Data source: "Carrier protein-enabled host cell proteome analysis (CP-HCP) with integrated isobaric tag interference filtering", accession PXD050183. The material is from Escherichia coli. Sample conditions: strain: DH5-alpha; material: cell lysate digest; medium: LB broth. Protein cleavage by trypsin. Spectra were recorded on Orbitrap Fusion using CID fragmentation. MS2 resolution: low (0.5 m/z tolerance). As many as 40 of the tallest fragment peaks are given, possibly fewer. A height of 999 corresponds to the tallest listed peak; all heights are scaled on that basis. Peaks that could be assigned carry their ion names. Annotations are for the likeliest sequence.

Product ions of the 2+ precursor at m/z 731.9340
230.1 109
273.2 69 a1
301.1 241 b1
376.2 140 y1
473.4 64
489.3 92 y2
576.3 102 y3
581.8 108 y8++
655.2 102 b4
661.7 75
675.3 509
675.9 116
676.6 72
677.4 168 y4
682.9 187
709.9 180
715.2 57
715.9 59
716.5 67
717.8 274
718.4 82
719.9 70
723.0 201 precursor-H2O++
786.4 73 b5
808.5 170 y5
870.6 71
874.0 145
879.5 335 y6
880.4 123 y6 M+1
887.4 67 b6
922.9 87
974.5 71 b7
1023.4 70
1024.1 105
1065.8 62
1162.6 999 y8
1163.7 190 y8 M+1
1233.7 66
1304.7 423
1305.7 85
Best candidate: [TMT6plex]-APWAMTSLK[TMT6plex], 0.99
Modified residues: a TMT 6/10/11-plex tag on the N-terminus and a TMT 6/10/11-plex tag on K9
Formula: C62[13C]8H113N13[15N]2O16S
Bond coverage: 7 of 8
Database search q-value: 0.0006
Protein match: Aminopeptidase N (pepN, P04825)
Position in protein: 223-231
Organism: Escherichia coli
Neutral mass: 1461.853 Da
Order not fixed by the main ion series: P2-W3